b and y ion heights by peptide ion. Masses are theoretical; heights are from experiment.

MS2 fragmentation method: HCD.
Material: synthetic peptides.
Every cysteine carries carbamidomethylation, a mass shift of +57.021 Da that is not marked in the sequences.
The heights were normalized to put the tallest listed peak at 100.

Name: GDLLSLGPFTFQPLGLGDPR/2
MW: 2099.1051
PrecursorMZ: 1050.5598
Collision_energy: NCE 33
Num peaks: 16
175.12 6 y1
272.17 100 y2
286.14 11 b3
399.22 2 b4
486.26 3 b5
614.33 2 y6
656.36 1 b7
824.46 15 y8
952.52 4 y9
1099.59 5 y10
1200.64 4 y11
1347.71 1 y12
1444.76 7 y13
1501.78 9 y14
1614.86 2 y15
1701.90 1 y16

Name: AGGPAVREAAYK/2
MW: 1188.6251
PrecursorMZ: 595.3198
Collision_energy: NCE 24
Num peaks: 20
129.07 2 b2
147.11 57 y1
310.18 51 y2
354.18 3 b5
381.21 11 y3
405.22 3 b9²⁺
440.74 5 b10²⁺
452.25 22 y4
453.25 5 b6
502.78 27 y9²⁺
522.27 9 b11²⁺
531.29 39 y10²⁺
559.80 25 y11²⁺
609.35 4 b7
737.39 13 y6
738.39 25 b8
809.43 22 b9
836.46 5 y7
880.46 99 b10
1043.53 100 b11

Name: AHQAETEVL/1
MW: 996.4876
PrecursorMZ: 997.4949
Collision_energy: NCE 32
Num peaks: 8
209.10 74 b2
337.16 100 b3
408.20 43 b4
537.24 40 b5
638.29 22 b6
767.33 49 b7
866.40 25 b8
926.46 5 y8